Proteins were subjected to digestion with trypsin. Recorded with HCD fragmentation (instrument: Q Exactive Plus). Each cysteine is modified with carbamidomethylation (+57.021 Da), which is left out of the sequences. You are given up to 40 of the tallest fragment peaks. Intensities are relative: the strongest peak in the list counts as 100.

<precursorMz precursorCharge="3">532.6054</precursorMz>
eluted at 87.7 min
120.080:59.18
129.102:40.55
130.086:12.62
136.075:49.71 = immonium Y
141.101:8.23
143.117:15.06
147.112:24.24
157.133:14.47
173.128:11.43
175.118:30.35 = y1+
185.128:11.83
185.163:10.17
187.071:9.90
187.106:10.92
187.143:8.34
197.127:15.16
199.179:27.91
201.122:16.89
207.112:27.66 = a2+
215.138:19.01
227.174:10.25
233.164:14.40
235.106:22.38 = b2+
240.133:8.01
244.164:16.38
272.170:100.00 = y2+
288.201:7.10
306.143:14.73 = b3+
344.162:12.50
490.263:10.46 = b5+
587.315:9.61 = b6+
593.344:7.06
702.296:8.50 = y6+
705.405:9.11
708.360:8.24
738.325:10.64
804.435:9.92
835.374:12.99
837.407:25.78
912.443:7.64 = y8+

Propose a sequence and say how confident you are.
AYAIAPPPLAEDDPR
Confidence in the match: near certain
Other possibilities: none in contention

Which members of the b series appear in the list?
b2, b3, b5 and b6.